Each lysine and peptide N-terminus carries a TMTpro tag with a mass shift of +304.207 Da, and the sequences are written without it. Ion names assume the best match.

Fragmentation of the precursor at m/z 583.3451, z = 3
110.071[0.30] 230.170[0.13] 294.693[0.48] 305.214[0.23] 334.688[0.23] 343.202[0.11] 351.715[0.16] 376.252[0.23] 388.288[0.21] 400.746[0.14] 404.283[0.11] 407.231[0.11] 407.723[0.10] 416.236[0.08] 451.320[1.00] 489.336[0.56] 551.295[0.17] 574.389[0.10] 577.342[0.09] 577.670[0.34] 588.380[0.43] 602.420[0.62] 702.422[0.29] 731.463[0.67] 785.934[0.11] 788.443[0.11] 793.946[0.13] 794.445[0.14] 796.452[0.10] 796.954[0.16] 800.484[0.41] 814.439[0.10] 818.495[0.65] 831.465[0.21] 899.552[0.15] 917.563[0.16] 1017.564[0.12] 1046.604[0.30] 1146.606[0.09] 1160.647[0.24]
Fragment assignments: [(451.32, "y1"), (588.38, "y2"), (294.69, "y2++"), (702.42, "y3"), (351.72, "y3++"), (831.47, "y4"), (416.24, "y4++"), (1017.56, "y6"), (1146.61, "y7"), (376.25, "b1"), (489.34, "b2"), (602.42, "b3"), (731.46, "b4"), (818.50, "b5"), (917.56, "b6"), (1046.60, "b7"), (1160.65, "b8"), (343.20, "y3-NH3++"), (814.44, "y4-NH3"), (407.23, "y4-H2O++"), (407.72, "y4-NH3++"), (800.48, "b5-H2O"), (899.55, "b6-H2O"), (577.34, "p-H2O+++"), (577.67, "p-NH3+++"), (110.07, "H immonium"), (305.21, "intact tag")]
Best match: ALLESVENHK
Estimated confidence: 99%
Error: +0.5 ppm
Matched intensity: 82%
Cleavages seen: 9 of 9
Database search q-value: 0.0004
Organism: Saccharomyces cerevisiae
Neutral mass: 1747.013 Da

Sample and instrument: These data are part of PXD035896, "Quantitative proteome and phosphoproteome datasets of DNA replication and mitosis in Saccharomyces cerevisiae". The sample comes from Saccharomyces cerevisiae. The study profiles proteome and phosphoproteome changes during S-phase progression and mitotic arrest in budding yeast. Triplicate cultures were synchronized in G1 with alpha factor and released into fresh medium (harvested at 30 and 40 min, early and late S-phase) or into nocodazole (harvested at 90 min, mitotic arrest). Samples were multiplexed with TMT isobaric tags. Cells harvested by centrifugation, rinsed with 20% TCA, digested, TMT-labelled and multiplexed; proteome and phosphopeptide-enriched fractions analysed on Orbitrap Fusion Lumos and Orbitrap Eclipse. Digestion of the proteins employed trypsin. Fragmentation mode: HCD.